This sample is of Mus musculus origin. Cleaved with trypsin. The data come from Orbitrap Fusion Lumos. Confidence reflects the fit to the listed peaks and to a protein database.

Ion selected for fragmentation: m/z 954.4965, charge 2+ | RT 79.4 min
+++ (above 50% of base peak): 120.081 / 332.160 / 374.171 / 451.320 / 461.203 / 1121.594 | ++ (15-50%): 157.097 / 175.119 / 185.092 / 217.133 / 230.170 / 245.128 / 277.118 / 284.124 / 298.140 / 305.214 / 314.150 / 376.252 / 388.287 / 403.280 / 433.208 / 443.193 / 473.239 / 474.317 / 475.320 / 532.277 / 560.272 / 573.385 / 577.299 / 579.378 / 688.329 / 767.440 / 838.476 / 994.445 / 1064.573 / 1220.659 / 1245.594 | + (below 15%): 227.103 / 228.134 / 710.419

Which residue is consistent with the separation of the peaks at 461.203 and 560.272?
The residue matching the gap of 99.069 is valine (V), residue mass 99.068.

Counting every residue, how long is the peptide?
15 amino acid residues.

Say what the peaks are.
ion	m/z
immonium F	120.081
a2	157.097
b2	185.092
int(PF-CO)	217.133
int(PE)	227.103
int(VQ)	228.134
int(PF)	245.128
int(FE)	277.118
int(GPE)	284.124
int(PEA)	298.140
cleaved tag	305.214
b3-H2O	314.150
b3	332.160
int(PFE)	374.171
a4	433.208
b4-H2O	443.193
y1	451.320
b4	461.203
int(PFEV)	473.239
a5	532.277
b5	560.272
y2	579.378
b6	688.329
y3	710.419
y4	767.440
y5	838.476
y7	1064.573
y8	1121.594
y9	1220.659

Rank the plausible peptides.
{"SPFEVQVGPEAGMQK(tmtpro)": 0.99}

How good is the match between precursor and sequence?
Calculation gives m/z 954.4964, hence an error of +0.1 ppm.